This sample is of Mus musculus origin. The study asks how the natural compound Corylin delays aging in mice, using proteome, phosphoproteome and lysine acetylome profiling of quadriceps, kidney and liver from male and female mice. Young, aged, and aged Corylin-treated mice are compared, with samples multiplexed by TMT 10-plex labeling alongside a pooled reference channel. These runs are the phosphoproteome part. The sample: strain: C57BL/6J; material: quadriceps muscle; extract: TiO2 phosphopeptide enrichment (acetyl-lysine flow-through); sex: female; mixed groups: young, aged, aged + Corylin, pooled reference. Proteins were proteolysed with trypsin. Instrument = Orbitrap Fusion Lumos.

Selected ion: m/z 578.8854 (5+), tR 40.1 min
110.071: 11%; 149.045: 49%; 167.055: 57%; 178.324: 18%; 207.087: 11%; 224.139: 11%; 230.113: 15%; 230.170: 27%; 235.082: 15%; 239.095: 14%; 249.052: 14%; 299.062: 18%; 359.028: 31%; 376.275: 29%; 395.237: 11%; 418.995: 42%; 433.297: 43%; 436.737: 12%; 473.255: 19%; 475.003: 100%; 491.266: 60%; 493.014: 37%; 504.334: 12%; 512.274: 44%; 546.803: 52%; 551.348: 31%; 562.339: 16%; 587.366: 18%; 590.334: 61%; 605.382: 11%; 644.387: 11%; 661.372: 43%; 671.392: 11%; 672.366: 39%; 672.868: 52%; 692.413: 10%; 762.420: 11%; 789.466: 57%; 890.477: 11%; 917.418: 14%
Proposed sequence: (tmt)-SSSVATQQTTLS(ph)SIPS(ph)HPSTAGK(tmt)
ID confidence: 30%
Next best: (tmt)-SSSVATQQTTLSS(ph)IPS(ph)HPSTAGK(tmt) (prob. 25%); (tmt)-SSSVATQQT(ph)TLSSIPS(ph)HPSTAGK(tmt) (prob. 20%); (tmt)-SSSVATQQTT(ph)LSSIPS(ph)HPSTAGK(tmt) (prob. 20%)
Neutral mass: 2889.391 Da
Peak labels (top candidate): 110.071 [Imm-H] | 230.113 [int. TQ] | 230.170 [intact tag] | 376.275 [y1] | 395.237 [y6++] | 433.297 [y2] | 473.255 [b3-H2O] | 491.266 [b3] | 504.334 [y3] | 546.803 [y9-H3PO4++] | 562.339 [a4] | 587.366 [y4-H2O] | 590.334 [b4] | 605.382 [y4] | 661.372 [b5] | 692.413 [y5] | 762.420 [b6] | 789.466 [y6] | 890.477 [b7]